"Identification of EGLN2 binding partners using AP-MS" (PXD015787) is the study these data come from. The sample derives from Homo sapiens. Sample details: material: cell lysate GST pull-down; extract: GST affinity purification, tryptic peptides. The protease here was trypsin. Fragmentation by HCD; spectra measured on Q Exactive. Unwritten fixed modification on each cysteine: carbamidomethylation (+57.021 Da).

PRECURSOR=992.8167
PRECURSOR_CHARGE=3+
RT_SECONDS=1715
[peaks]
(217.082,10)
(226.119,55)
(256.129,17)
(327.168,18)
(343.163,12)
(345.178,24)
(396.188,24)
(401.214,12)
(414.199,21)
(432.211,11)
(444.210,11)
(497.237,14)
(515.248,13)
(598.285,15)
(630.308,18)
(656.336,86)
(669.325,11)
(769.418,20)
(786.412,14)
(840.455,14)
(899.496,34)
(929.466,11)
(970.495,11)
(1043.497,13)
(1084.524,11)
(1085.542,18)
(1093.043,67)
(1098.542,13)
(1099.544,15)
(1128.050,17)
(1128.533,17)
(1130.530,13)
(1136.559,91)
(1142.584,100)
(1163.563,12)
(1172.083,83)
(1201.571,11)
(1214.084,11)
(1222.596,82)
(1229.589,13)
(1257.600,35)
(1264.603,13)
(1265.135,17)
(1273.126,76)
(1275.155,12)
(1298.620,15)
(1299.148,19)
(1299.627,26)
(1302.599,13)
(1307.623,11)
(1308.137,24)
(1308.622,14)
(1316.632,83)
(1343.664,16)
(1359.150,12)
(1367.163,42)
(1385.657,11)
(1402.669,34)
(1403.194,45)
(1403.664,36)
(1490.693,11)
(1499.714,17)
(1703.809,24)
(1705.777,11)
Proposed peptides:
#1 ATATSTTASPLRDGFGGQDGGELRPLQSEG - confident, 99%
Mods: none
Calculated monoisotopic mass: 2975.4221 Da
Error: +2.1 ppm
From protein: Prolyl hydroxylase EGLN2 (EGLN2, Q96KS0)
Organism: Homo sapiens
Precursor neutral mass: 2975.428 Da
Peptide ends: one end was not made by the enzyme
Peak labels:
630.308,y6
786.412,y7 +R
899.496,y8 +L
1085.542,y10 +GE
1142.584,y11 +G
1257.600,y12 +D
1385.657,y13 +Q
1499.714,y15 +GG
1703.809,y17 +GF
1093.043,y21^2+
1136.559,y22^2+ +S
1172.083,y23^2+ +A
1273.126,y25^2+ +TT
1316.632,y26^2+ +S
1367.163,y27^2+ +T
1402.669,y28^2+ +A
345.178,b4
432.211,b5 +S
1222.596,b25^2+
1084.524,y21-17^2+
1128.050,y22-17^2+
1163.563,y23-17^2+
1264.603,y25-17^2+
1307.623,y26-18^2+
1308.137,y26-17^2+
226.119,b3-18
327.168,b4-18
414.199,b5-18
515.248,b6-18
1214.084,b25-17^2+
217.082,int SE
256.129,int ASP